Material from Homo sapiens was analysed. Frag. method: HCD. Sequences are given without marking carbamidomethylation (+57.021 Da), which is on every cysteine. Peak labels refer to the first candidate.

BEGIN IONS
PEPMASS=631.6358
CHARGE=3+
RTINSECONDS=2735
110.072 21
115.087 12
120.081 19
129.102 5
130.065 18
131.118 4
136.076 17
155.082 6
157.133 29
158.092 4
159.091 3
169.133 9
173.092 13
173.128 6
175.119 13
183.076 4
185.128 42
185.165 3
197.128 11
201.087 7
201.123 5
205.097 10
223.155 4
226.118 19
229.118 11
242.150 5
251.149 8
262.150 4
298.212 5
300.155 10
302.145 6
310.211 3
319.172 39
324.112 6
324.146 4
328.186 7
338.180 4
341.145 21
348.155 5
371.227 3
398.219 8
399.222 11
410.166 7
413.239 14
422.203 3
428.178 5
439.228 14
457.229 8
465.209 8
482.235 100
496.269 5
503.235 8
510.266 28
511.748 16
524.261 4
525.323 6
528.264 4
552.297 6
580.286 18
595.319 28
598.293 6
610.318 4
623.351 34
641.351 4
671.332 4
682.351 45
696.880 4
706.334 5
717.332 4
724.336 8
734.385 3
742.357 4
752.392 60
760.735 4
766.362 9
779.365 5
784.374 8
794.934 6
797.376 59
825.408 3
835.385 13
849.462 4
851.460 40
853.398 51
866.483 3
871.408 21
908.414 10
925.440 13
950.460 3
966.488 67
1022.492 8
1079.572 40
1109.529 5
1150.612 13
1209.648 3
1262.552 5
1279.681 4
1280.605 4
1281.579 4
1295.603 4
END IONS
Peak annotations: H immonium 110.072, F immonium 120.081, Y immonium 136.076, y1-NH3+ 158.092, W immonium 159.091, a2+ 173.092, SL-CO internal 173.128, y1+ 175.119, b2-H2O+ 183.076, b2+ 201.087, SL internal 201.123, LH-CO internal 223.155, PQ internal 226.118, LH internal 251.149, y2+ 262.150, y3-NH3+ 302.145, y3+ 319.172, HW internal 324.146, PQD internal 341.145, b3+ 348.155, FLH internal 398.219, SPQD internal 428.178, y4-NH3+ 465.209, y4+ 482.235, y9-NH3++ 503.235, y9++ 511.748, LHWS internal 524.261, b5-H2O+ 580.286, y5+ 595.319, b5+ 598.293, y6+ 682.351, b12++ 706.334, b6-H2O+ 766.362, y7-H2O+ 779.365, b6+ 784.374, y7+ 797.376, b7-H2O+ 853.398, b7+ 871.408, y8-NH3+ 908.414, y8+ 925.440, b8-H2O+ 950.460, y9+ 1022.492, y10+ 1109.529, y11+ 1295.603
Candidates:
  EAFLHWSPQDSLYGSR | 99%
Modifications: none; Calculated mass: 1891.8853 Da; Mass error: +0.1 ppm; Organism: Homo sapiens; Observed mass: 1891.886 Da; Order not shown by the fragments: E1-A2, L4-H5